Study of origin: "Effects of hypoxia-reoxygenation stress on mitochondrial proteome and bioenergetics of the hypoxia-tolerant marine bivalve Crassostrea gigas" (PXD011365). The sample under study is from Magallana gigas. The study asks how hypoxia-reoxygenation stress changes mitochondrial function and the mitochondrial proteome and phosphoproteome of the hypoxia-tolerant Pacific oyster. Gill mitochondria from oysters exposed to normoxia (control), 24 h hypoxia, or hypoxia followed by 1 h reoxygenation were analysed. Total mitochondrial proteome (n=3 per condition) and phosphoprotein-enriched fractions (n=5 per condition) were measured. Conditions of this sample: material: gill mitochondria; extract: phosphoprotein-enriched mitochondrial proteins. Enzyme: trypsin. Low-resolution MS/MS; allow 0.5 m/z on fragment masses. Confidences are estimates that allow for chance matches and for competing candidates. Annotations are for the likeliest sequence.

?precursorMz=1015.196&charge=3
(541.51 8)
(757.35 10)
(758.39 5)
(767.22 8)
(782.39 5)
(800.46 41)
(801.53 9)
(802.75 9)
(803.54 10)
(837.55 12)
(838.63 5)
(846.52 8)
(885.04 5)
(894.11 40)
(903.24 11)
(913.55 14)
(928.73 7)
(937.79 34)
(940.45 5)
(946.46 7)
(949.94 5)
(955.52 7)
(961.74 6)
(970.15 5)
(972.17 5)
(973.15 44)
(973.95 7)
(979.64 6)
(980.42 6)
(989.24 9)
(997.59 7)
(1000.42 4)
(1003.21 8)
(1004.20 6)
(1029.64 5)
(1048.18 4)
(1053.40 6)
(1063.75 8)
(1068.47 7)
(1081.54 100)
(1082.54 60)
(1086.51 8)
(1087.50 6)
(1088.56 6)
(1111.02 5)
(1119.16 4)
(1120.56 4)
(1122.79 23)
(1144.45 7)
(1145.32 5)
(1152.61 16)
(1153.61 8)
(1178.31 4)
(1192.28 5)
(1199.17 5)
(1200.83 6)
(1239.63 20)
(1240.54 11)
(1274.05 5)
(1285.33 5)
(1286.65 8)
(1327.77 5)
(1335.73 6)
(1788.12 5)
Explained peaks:
m/z 800.46: y(8)
m/z 913.55: y(9) +L
m/z 1081.54: y(11) +PA
m/z 1152.61: y(12) +A
m/z 1239.63: y(13) +S
m/z 979.64: y(20)++
m/z 1200.83: y(24)++
m/z 757.35: b(6)
m/z 846.52: b(15)++
m/z 903.24: b(16)++ +L
m/z 946.46: b(17)++ +S
m/z 1122.79: b(21)++
m/z 955.52: b(8)-H2O
m/z 1068.47: b(9)-H2O
m/z 837.55: b(15)-H2O++
m/z 894.11: b(16)-H2O++
m/z 937.79: b(17)-H2O++
m/z 973.15: b(18)-H2O++
m/z 1086.51: b(9) or y(22)++
m/z 758.39: b(6) M+1
m/z 801.53: y(8) M+1
m/z 1082.54: y(11) M+1
m/z 1153.61: y(12) M+1
m/z 1240.54: y(13) M+1
Matches:
1. ELQSWIDTINYVAASLSAPALPNAVGSQK [good, 90%]
Chemical formula: C136H215N35O44
Calculated monoisotopic mass: 3042.5662 Da
Bonds covered: 9 of 28
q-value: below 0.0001
Neutral mass: 3042.566 Da
Order taken from the database: E1-W5, D7-I9, N10-S15, P19-A20, P22-K29